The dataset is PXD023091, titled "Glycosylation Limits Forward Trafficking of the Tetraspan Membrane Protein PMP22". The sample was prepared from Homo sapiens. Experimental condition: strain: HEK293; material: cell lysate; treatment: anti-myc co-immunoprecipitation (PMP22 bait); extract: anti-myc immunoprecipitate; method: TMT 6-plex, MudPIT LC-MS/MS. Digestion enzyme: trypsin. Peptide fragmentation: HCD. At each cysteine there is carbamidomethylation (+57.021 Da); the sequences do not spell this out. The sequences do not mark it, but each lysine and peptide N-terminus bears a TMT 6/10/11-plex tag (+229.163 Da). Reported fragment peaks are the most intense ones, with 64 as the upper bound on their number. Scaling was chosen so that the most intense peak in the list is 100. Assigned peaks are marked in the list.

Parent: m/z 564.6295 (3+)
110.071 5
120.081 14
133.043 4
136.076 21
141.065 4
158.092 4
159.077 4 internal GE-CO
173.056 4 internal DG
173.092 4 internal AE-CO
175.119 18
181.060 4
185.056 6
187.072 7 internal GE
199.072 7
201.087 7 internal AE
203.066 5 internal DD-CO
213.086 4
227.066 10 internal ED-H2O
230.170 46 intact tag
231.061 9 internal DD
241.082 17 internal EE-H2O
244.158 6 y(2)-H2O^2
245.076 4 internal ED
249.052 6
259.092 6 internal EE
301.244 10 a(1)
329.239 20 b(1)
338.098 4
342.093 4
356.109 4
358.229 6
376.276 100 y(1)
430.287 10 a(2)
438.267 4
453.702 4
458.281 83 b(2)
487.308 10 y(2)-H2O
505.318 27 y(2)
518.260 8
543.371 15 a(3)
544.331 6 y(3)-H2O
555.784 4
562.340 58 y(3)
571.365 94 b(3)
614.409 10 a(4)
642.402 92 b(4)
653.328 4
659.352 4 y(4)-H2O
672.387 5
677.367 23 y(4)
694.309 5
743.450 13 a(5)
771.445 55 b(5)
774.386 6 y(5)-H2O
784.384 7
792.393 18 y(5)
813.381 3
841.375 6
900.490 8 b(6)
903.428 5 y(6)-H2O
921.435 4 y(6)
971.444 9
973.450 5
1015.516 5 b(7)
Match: VELAEEDDGEK
Reliability: 0.99
Matched intensity: 82%; Residues whose order the peaks leave open: none